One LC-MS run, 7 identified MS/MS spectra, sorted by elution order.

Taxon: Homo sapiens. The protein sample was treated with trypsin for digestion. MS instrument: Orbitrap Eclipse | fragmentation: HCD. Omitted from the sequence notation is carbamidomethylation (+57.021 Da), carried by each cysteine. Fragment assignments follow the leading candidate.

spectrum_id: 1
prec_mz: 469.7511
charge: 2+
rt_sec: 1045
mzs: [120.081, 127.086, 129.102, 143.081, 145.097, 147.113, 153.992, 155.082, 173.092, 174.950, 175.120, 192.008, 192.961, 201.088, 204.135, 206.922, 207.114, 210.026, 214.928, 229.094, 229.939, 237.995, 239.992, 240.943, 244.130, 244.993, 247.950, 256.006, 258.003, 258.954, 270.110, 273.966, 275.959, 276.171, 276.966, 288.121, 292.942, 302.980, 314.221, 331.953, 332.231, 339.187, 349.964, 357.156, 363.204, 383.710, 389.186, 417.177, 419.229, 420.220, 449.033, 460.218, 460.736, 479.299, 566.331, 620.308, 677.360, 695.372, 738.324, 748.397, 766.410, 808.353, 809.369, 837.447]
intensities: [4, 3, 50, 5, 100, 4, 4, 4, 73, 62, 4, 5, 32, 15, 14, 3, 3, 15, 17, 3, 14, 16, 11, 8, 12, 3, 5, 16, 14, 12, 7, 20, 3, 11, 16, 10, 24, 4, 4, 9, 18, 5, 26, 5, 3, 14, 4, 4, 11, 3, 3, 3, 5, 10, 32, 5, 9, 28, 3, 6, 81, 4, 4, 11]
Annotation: y1 147.113 | y2 204.135 | y3 332.231 | y4 479.299 | y5 566.331 | y6 695.372 | y7 766.410 | y7++ 383.710 | y8 837.447 | y8++ 419.229 | b2 173.092 | b3 244.130 | y1-H2O 129.102 | y3-H2O 314.221 | y6-H2O 677.360 | y6-H2O++ 339.187 | y7-H2O 748.397 | b2-H2O 155.082 | a2 145.097 | internal-AA 143.081 | internal-AE 201.088 | internal-AES-H2O 270.110 | internal-FK 276.171 | internal-AES 288.121 | internal-SFK 363.204 | immonium F 120.081
Match: TAAESFKGK
Confidence: high

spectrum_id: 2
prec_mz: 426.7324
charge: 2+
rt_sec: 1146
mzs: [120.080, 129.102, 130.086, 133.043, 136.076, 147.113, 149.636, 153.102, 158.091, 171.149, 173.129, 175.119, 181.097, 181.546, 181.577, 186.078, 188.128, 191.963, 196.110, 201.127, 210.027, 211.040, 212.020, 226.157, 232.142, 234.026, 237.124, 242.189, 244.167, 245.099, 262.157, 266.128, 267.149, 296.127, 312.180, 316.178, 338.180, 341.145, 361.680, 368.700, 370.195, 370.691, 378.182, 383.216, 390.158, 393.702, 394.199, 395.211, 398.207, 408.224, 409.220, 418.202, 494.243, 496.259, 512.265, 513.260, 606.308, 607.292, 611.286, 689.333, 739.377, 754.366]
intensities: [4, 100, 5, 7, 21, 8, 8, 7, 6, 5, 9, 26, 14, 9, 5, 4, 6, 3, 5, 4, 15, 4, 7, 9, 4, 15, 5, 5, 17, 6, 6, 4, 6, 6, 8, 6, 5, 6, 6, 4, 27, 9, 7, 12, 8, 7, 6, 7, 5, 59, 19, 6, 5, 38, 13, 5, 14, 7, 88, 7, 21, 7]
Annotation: y1 175.119 | y2 232.142 | y3 395.211 | y4 496.259 | y5 611.286 | y6 739.377 | y6++ 370.195 | b2 242.189 | y1-NH3 158.091 | y3-NH3 378.182 | y6-NH3++ 361.680 | immonium Y 136.076
Match: IKDTYGR
Confidence: high

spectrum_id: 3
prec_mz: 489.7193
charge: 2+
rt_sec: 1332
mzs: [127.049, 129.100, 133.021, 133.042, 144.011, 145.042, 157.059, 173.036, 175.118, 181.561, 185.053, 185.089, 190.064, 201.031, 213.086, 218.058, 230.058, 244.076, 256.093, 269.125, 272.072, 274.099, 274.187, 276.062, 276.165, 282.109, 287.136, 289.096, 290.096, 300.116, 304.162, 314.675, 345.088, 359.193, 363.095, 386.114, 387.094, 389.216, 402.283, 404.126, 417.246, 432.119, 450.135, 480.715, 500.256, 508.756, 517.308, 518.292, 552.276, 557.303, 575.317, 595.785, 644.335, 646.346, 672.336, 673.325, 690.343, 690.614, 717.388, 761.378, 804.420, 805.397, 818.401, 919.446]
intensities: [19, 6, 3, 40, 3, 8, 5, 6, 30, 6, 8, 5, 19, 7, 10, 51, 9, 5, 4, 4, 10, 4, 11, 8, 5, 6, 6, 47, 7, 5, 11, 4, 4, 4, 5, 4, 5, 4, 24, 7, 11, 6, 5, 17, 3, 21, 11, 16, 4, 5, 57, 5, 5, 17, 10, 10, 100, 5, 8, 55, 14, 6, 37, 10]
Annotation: y5 518.292 | y6 575.317 | y7 690.343 | b3 289.096 | b4 404.126 | y6-H2O 557.303 | y7-H2O 672.336 | b4-H2O 386.114 | precursor-H2O++ 480.715 | immonium C(cam) 133.042
Match: AGCDGNLGSK
Confidence: fairly high
Probably mixed in: CDSSPDSAEDVRK [z=3] - b3 363.095 | y3 402.283 | y4 517.308 | y6 717.388 | y7 804.420 | y8 919.446

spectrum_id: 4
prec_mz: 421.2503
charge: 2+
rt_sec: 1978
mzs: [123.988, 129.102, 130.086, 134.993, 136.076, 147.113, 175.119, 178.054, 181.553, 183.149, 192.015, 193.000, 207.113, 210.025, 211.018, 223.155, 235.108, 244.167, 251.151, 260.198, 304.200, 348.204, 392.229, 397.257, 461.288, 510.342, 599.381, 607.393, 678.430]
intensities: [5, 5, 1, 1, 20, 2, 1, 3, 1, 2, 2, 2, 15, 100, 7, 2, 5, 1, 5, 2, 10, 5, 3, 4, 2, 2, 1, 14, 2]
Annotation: y1 147.113 | y2 260.198 | y3 397.257 | y4 510.342 | y5 607.393 | y5++ 304.200 | b2 235.108 | y1-H2O 129.102 | y1-NH3 130.086 | a2 207.113 | internal-PIH 348.204 | internal-PIHL 461.288
Match: SFPIHLK
Confidence: high

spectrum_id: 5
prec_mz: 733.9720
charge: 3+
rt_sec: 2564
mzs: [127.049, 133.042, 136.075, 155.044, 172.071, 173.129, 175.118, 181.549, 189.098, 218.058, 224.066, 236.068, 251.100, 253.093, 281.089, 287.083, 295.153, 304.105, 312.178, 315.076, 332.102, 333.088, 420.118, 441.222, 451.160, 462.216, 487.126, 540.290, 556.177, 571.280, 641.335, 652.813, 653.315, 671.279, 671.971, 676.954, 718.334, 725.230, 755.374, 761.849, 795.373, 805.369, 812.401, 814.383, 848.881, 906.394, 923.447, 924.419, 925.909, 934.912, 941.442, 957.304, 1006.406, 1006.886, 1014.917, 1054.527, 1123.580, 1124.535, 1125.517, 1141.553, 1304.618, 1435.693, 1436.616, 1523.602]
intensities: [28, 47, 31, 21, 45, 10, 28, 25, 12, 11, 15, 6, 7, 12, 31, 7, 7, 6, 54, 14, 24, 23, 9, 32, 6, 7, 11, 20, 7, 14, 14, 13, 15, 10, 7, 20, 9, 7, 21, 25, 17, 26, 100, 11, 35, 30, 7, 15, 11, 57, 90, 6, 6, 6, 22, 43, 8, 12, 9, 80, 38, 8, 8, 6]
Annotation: y1 175.118 | y2 312.178 | y3 441.222 | y4 540.290 | y5 641.335 | y6 755.374 | y7 812.401 | y8 941.442 | y9 1054.527 | y10 1141.553 | y10++ 571.280 | y11 1304.618 | y11++ 652.813 | y12++ 718.334 | y13++ 761.849 | y14++ 805.369 | y15++ 848.881 | y16++ 906.394 | y17++ 934.912 | y18++ 1014.917 | y18+++ 676.954 | b2 172.071 | b3 332.102 | y2-NH3 295.153 | y7-NH3 795.373 | y8-NH3 924.419 | y8-H2O++ 462.216 | y10-NH3 1124.535 | y17-H2O++ 925.909 | y18-NH3++ 1006.406 | b2-NH3 155.044 | b3-NH3 315.076 | b5-NH3 487.126 | a3 304.105 | internal-CG 218.058 | internal-YS 251.100 | internal-CGD 333.088 | internal-CGDS 420.118 | immonium C(cam) 133.042 | immonium Y 136.075 | y11++ 13C 653.315
Match: GNCGDSSSMYSLEGNTVEHR
Confidence: high

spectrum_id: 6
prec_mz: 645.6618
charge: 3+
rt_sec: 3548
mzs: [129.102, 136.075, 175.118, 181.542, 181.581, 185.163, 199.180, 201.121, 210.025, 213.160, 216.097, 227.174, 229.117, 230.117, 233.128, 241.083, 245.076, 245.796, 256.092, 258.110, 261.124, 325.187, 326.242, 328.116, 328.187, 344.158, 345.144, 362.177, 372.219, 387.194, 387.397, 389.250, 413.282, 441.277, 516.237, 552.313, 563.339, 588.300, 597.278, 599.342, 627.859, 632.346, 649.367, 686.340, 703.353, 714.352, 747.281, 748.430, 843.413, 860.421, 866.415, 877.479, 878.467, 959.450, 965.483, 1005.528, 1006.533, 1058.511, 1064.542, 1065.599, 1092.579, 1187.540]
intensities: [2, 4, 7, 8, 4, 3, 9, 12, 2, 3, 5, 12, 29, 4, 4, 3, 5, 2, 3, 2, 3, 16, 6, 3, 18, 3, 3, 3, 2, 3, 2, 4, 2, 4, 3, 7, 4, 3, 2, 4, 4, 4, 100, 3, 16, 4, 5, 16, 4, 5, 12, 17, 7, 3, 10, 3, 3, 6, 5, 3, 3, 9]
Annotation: y1 175.118 | y3 389.250 | y4 552.313 | y5 649.367 | y5++ 325.187 | y6 748.430 | y7 877.479 | y8 1005.528 | y9 1092.579 | b2 229.117 | b3 328.187 | b4 441.277 | b6 599.342 | b8 843.413 | b10 1058.511 | b11 1187.540 | y3-NH3 372.219 | y5-NH3 632.346 | a2 201.121 | internal-VI-CO 185.163 | internal-VI 213.160 | internal-SQ 216.097 | internal-PY-CO 233.128 | internal-DE 245.076 | internal-QE 258.110 | internal-PY 261.124 | immonium Y 136.075 | y8 13C 1006.533
Match: VEVIGTDESQEVPYTIR
Confidence: high

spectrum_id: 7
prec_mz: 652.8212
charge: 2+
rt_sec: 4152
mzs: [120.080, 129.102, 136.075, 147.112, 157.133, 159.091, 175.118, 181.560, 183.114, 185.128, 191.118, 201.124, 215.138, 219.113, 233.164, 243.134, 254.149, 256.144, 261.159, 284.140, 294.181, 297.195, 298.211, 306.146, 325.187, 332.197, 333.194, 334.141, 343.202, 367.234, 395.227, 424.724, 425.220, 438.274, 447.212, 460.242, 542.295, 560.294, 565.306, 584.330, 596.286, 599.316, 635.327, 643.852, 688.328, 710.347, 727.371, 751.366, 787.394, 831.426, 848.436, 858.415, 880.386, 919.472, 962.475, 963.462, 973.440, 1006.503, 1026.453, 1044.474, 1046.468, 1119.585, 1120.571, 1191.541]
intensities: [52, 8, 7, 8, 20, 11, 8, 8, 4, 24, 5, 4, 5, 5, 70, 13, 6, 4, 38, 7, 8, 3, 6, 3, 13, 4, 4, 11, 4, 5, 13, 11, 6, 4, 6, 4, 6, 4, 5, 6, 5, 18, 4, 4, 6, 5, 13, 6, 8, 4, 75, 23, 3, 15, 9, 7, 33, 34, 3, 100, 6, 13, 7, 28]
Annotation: y1 147.112 | y2 294.181 | y3 395.227 | y4 542.295 | y5 599.316 | y6 727.371 | y7 858.415 | y8 973.440 | y9 1044.474 | y10 1191.541 | b2 261.159 | b3 332.197 | y1-H2O 129.102 | y6-NH3 710.347 | a2 233.164 | internal-FA-CO 191.118 | internal-FA 219.113 | internal-GFT 306.146 | immonium F 120.080
Match: IFADMQGFTFK
Confidence: high